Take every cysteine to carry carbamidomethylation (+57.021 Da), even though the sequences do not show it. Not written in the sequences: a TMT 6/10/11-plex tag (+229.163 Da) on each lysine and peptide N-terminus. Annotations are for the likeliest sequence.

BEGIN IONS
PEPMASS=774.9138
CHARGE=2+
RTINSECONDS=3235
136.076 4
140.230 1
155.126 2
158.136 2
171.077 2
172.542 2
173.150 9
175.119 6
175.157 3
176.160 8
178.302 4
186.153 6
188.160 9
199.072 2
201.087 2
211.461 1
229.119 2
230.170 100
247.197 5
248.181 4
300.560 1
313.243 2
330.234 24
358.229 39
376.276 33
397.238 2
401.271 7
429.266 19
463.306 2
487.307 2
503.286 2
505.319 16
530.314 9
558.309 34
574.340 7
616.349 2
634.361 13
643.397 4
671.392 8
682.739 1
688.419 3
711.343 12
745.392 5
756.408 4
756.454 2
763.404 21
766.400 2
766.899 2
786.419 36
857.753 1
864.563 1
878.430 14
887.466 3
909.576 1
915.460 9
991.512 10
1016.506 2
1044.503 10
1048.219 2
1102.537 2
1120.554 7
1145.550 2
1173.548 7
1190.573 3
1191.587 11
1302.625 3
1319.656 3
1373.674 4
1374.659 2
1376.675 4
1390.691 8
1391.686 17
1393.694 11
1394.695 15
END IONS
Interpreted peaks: 201.087 int AE | 229.119 int LD | 230.170 intact tag | 330.234 a1 | 358.229 b1 | 376.276 y1 | 401.271 a2 | 429.266 b2 | 487.307 y2-H2O | 505.319 y2 | 530.314 a3 | 558.309 b3 | 616.349 y3-H2O | 634.361 y3 | 643.397 a4 | 671.392 b4 | 745.392 y4-H2O | 763.404 y4 | 766.400 p-NH3++ | 766.899 p-NH3++ 13C | 786.419 b5 | 878.430 y5 | 887.466 a6 | 915.460 b6 | 991.512 y6 | 1016.506 a7 | 1044.503 b7 | 1102.537 y7-H2O | 1120.554 y7 | 1145.550 a8 | 1173.548 b8 | 1191.587 y8
First choice: QAELDEEEK
ID confidence: 0.99
Molecular formula: C60[13C]8H111N13[15N]2O25 | Monoisotopic mass: 1547.8085 Da | Matched intensity: 71% | Backbone bonds with an ion: 8 of 8

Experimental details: The sample was taken from Mus musculus. Recorded for this sample: material: spinal cord, Triton X-100 insoluble fraction; extract: 0.5% Triton X-100 insoluble fraction. The protein sample was treated with trypsin for digestion. Note that the instrument was Orbitrap Fusion Lumos.